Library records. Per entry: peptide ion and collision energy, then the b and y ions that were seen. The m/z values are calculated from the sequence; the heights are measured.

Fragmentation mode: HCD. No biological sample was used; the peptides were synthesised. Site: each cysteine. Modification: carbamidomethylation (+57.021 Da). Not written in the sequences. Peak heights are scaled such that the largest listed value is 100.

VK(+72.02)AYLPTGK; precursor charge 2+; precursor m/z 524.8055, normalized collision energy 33
147.113|6 = y(1)
204.134|12 = y(2)
300.192|25 = b(2)
305.182|5 = y(3)
371.229|14 = b(3)
402.235|100 = y(4)
475.271|7 = y(8)++
515.319|17 = y(5)
534.292|3 = b(4)
647.376|3 = b(5)
678.382|19 = y(6)
749.419|58 = y(7)
949.535|13 = y(8)

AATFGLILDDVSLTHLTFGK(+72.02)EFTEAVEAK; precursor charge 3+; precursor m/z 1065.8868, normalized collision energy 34
143.081|47 = b(2)
147.113|68 = y(1)
218.150|67 = y(2)
244.129|100 = b(3)
347.193|50 = y(3)
448.219|59 = b(5)
517.298|37 = y(5)
561.303|31 = b(6)
894.457|31 = y(8)
1023.499|47 = y(9)
1147.581|36 = y(20)++
1261.637|70 = y(22)++
1280.637|39 = y(11)
1318.179|42 = y(23)++
1427.705|30 = y(12)
1528.753|60 = y(13)
1641.837|42 = y(14)
1879.944|27 = y(16)

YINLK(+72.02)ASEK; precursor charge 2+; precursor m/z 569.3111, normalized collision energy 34
147.113|12 = y(1)
276.155|2 = y(2)
277.155|17 = b(2)
363.187|17 = y(3)
374.216|1 = y(6)++
391.198|12 = b(3)
434.225|26 = y(4)
504.282|2 = b(4)
634.341|34 = y(5)
704.398|1 = b(5)
747.425|20 = y(6)
861.468|100 = y(7)
862.467|39 = b(7)
974.552|13 = y(8)

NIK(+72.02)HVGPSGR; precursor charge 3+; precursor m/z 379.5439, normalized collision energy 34
175.119|42 = y(1)
208.616|14 = y(4)++
232.140|7 = y(2)
319.172|16 = y(3)
355.191|14 = y(7)++
416.225|37 = y(4)
455.249|9 = y(8)++
473.247|100 = y(5)
572.315|67 = y(6)
709.374|29 = y(7)

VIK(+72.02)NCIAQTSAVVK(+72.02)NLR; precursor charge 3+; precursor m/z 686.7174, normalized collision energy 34
175.119|46 = y(1)
213.160|21 = b(2)
288.203|12 = y(2)
351.219|12 = y(5)++
400.753|5 = y(6)++
402.246|34 = y(3)
413.276|29 = b(3)
527.319|15 = b(4)
602.362|68 = y(4)
701.430|100 = y(5)
800.499|80 = y(6)
828.953|13 = b(14)++
871.536|69 = y(7)
958.568|76 = y(8)
1059.616|67 = y(9)
1187.674|22 = y(10)
1258.711|12 = y(11)

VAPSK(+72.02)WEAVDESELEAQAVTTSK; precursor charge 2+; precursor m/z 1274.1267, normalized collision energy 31
147.113|8 = y(1)
171.113|8 = b(2)
234.145|16 = y(2)
335.193|28 = y(3)
355.198|4 = b(4)
436.240|100 = y(4)
535.309|28 = y(5)
555.314|44 = b(5)
606.346|53 = y(6)
734.404|28 = y(7)
741.393|18 = b(6)
754.360|5 = y(14)++
805.441|34 = y(8)
870.436|69 = b(7)
934.484|30 = y(9)
941.473|29 = b(8)
1040.541|24 = b(9)
1047.568|11 = y(10)
1155.568|11 = b(10)
1176.611|23 = y(11)
1189.074|37 = y(21)++
1263.643|29 = y(12)
1284.611|3 = b(11)
1392.685|17 = y(13)
1500.685|2 = b(13)
1507.712|38 = y(14)
1606.781|10 = y(15)
1677.818|6 = y(16)
1992.940|3 = y(18)

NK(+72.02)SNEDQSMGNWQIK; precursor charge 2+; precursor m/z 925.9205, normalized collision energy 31
147.113|16 = y(1)
260.197|13 = y(2)
315.166|100 = b(2)
388.255|13 = y(3)
402.198|19 = b(3)
438.723|1 = y(7)++
516.241|3 = b(4)
574.335|14 = y(4)
603.782|1 = y(10)++
645.284|7 = b(5)
688.378|7 = y(5)
732.296|1 = b(12)++
745.399|30 = y(6)
760.311|5 = b(6)
796.326|1 = b(13)++
868.899|1 = y(14)++
876.440|20 = y(7)
888.369|1 = b(7)
963.472|27 = y(8)
975.401|2 = b(8)
1091.530|7 = y(9)
1106.442|1 = b(9)
1163.463|1 = b(10)
1206.557|13 = y(10)
1277.506|3 = b(11)
1335.600|5 = y(11)
1449.643|11 = y(12)
1463.586|1 = b(12)
1536.675|25 = y(13)
1591.644|1 = b(13)
1704.728|1 = b(14)

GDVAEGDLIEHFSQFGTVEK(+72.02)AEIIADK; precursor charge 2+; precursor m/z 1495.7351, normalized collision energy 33
147.113|28 = y(1)
262.140|45 = y(2)
272.124|28 = b(3)
333.177|100 = y(3)
343.161|20 = b(4)
446.261|84 = y(4)
472.204|32 = b(5)
559.345|49 = y(5)
644.252|20 = b(7)
688.388|34 = y(6)
757.336|23 = b(8)
759.425|24 = y(7)
959.541|30 = y(8)
1088.583|13 = y(9)
1136.522|36 = b(11)
1174.113|14 = y(20)++
1187.652|14 = y(10)
1283.590|36 = b(12)
1345.721|19 = y(12)
1370.622|26 = b(13)
1409.711|12 = y(25)++
1498.681|33 = b(14)
1645.749|20 = b(15)
1902.887|12 = b(18)

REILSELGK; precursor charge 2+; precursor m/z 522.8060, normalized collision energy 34
147.113|30 = y(1)
204.134|53 = y(2)
286.151|3 = b(2)
317.218|26 = y(3)
399.235|3 = b(3)
446.261|2 = y(4)
512.319|12 = b(4)
533.293|5 = y(5)
599.351|15 = b(5)
646.377|3 = y(6)
728.394|100 = b(6)
841.478|31 = b(7)
888.504|2 = y(8)
898.499|31 = b(8)

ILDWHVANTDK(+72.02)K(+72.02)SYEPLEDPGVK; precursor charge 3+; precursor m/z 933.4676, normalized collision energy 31
147.113|6 = y(1)
227.175|4 = b(2)
246.181|3 = y(2)
258.145|1 = y(5)++
303.203|2 = y(3)
333.174|1 = b(5)++
342.202|3 = b(3)
379.208|1 = y(7)++
400.255|100 = y(4)
418.227|1 = b(7)++
427.735|9 = y(8)++
515.282|10 = y(5)
528.282|1 = b(4)
583.285|1 = b(10)++
617.304|1 = y(11)++
644.325|9 = y(6)
665.341|9 = b(5)
683.344|2 = b(11)++
717.362|1 = y(12)++
757.409|3 = y(7)
764.409|16 = b(6)
783.402|2 = b(12)++
817.420|2 = y(13)++
826.918|2 = b(13)++
835.446|9 = b(7)
854.462|64 = y(8)
908.449|1 = b(14)++
925.457|1 = y(15)++
949.489|4 = b(8)
983.504|15 = y(9)
1021.497|1 = b(16)++
1050.537|3 = b(9)
1067.531|1 = y(18)++
1136.061|1 = y(19)++
1146.568|14 = y(10)
1165.564|10 = b(10)
1200.074|1 = b(19)++
1233.600|17 = y(11)
1286.614|1 = y(21)++
1365.680|11 = b(11)
1433.716|3 = y(12)
1565.796|2 = b(12)
1633.832|1 = y(13)
1652.828|1 = b(13)
1748.859|1 = y(14)
1815.891|1 = b(14)
1944.934|1 = b(15)

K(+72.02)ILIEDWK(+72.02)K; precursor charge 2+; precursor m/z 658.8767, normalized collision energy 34
147.113|19 = y(1)
314.207|47 = b(2)
347.229|41 = y(2)
427.292|26 = b(3)
533.308|26 = y(3)
540.376|2 = b(4)
648.335|19 = y(4)
777.378|34 = y(5)
890.462|39 = y(6)
1003.546|100 = y(7)
1116.630|12 = y(8)

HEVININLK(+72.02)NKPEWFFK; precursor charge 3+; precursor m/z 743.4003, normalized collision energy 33
147.113|34 = y(1)
267.109|91 = b(2)
294.181|46 = y(2)
297.156|5 = b(5)++
353.698|2 = b(6)++
366.177|46 = b(3)
410.719|3 = b(7)++
441.250|25 = y(3)
467.261|2 = b(8)++
479.261|34 = b(4)
491.263|4 = y(7)++
548.285|4 = y(8)++
593.304|58 = b(5)
627.329|21 = y(4)
648.343|12 = y(9)++
704.885|5 = y(10)++
706.388|43 = b(6)
756.372|5 = y(5)
761.906|7 = y(11)++
818.448|3 = y(12)++
820.431|43 = b(7)
853.424|100 = y(6)
875.470|9 = y(13)++
894.476|3 = b(14)++
932.012|12 = y(14)++
933.515|36 = b(8)
981.519|25 = y(7)
981.546|25 = y(15)++
1041.544|4 = b(16)++
1046.067|8 = y(16)++
1095.562|35 = y(8)
1133.631|14 = b(9)
1247.674|9 = b(10)
1295.678|28 = y(9)
1375.769|3 = b(11)
1408.762|12 = y(10)
1522.805|16 = y(11)
1635.889|3 = y(12)